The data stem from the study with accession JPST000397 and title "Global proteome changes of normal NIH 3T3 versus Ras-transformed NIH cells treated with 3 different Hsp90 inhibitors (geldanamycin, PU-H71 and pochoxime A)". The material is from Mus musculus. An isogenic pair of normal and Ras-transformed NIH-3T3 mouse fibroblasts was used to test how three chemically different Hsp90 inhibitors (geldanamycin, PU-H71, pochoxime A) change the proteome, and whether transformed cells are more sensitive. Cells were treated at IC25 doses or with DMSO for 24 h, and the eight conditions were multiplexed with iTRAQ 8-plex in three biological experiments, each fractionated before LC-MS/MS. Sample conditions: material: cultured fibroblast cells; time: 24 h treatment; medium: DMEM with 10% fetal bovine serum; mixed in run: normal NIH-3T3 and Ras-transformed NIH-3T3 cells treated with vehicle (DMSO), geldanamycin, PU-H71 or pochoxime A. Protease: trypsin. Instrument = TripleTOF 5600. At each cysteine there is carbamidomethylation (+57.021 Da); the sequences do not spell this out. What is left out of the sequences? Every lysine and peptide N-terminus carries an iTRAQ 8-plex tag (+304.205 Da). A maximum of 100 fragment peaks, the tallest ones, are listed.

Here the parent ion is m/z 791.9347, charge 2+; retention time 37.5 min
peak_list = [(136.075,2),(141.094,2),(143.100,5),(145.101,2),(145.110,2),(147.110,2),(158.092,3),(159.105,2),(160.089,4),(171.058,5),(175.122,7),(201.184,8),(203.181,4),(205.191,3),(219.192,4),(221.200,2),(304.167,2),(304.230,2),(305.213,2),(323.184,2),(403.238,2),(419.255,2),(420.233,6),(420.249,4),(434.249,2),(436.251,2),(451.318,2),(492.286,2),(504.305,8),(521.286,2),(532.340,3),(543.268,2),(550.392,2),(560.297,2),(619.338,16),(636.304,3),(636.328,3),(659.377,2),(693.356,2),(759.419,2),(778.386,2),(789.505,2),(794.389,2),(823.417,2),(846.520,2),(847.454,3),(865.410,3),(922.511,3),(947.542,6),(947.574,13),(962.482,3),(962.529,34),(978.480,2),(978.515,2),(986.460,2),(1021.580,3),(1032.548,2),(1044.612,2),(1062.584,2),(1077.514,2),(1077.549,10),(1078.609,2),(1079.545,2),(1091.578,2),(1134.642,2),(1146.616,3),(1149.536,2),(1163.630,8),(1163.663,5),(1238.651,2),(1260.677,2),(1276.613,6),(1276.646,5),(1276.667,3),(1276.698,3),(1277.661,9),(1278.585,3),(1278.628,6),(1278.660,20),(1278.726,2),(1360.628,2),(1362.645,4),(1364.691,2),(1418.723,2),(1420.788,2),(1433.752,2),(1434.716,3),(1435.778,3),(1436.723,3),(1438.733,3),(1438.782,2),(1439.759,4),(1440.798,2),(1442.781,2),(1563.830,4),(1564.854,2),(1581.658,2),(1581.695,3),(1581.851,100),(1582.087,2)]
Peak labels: y1 175.122, y4 492.286, y7 789.505, y8 846.520, y9 947.574, y10 1062.584, y11 1163.630, b1 420.233, b2 521.286, b3 636.304, b5 794.389, b6 865.410, b7 978.515, b8 1091.578, b9 1238.651, y1-17 158.092, y11-17 1146.616, tag ion 305.213
Sequence: DTDTGALLFIGR
Estimated confidence: 90%
Modified residues: only the fixed ones | Elemental formula: C63[13C]7H115N18[15N]O22 | Calculated monoisotopic mass: 1581.8669 Da | Matched intensity: 14% | Cleavages seen: 10 of 11 | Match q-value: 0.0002 | Neutral mass: 1581.855 Da